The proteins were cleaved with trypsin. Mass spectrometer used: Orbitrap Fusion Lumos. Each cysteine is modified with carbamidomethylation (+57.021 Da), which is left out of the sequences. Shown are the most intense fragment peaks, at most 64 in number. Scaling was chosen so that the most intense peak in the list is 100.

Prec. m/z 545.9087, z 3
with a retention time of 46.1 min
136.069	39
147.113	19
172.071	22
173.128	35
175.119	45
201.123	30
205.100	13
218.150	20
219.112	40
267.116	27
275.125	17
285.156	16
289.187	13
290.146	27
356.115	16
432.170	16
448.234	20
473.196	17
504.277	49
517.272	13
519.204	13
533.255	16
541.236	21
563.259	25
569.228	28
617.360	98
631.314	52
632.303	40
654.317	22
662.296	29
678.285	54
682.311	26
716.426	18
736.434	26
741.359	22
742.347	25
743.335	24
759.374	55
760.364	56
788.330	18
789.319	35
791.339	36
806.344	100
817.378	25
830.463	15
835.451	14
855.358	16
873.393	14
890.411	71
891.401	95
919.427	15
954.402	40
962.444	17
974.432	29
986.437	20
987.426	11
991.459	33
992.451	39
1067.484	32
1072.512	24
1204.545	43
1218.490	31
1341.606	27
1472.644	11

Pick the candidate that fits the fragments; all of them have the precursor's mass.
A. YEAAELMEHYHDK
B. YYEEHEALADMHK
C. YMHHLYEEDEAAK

Selected: C, YMHHLYEEDEAAK. b and y ion matches: 2 for A, 2 for B and 15 for C.

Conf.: 99%
Assignments:
  1204.55 y10
  954.40 y8
  791.34 y7
  1067.48 y9
  1218.49 b9
  201.12 y2-NH3
  662.30 y6
  569.23 b4
  267.12 a2
  1341.61 y11
  682.31 b5
  654.32 a5
  541.24 a4
  218.15 y2
  147.11 y1
  533.26 y5
  432.17 b3
  289.19 y3
  1472.64 y12
Apparently also in the isolation window: VTMQNLNDR (2+), giving y1 175.12, y2 290.15, y4 517.27, y5 631.31, y6 759.37, y7 890.41, y8 991.46